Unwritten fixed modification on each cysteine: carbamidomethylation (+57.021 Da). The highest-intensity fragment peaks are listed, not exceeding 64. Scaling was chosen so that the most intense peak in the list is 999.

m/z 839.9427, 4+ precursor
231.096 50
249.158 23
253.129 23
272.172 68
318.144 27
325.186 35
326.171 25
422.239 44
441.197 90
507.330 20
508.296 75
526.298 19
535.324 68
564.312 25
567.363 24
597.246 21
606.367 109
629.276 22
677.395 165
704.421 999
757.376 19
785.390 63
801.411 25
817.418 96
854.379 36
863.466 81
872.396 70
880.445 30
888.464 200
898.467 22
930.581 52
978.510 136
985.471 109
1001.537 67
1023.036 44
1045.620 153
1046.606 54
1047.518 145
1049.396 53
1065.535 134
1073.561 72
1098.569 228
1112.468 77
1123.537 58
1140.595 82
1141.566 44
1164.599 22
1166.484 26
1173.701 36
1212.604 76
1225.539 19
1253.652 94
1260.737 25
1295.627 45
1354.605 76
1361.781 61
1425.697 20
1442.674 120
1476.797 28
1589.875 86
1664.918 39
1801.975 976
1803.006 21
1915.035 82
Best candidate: LPNPIAAWDSFTEIPDLDTSKDLLPVVRPH (near certain, 98%)
Modifications: none
Calculated mass: 3355.7452 Da
Mass error: -1.1 ppm
Intensity explained: 68%
From protein: Presequence protease, mitochondrial (SMACR_03974, A0A8S9A2H5)
Observed mass: 3355.742 Da
Assignments: 253.129 -> y2; 508.296 -> y4; 704.421 -> y6; 930.581 -> y8; 1045.620 -> y9; 1173.701 -> y10; 1260.737 -> y11; 1361.781 -> y12; 1476.797 -> y13; 1589.875 -> y14; 1801.975 -> y16; 1915.035 -> y17; 325.186 -> b3; 422.239 -> b4; 535.324 -> b5; 606.367 -> b6; 677.395 -> b7; 863.466 -> b8; 978.510 -> b9; 1065.535 -> b10; 1212.604 -> b11; 1442.674 -> b13; 1047.518 -> b10-H2O; 1295.627 -> b12-H2O; 1425.697 -> b13-NH3; 507.330 -> a5; 231.096 -> int. TE; 326.171 -> int. IPD; 441.197 -> int. PDLD; 564.312 -> int. PNPIAA; 629.276 -> int. PDLDTS

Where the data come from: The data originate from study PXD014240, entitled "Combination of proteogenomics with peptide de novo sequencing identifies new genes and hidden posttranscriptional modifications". Organism of origin: Sordaria macrospora. Sample details: strain: R19027 (wild type); genotype: wild type; genome: PRJNA391581; material: mycelium; time: 7 days; medium: BMM liquid medium; method: trypsin digestion, pH 8. Digestion protease: trypsin.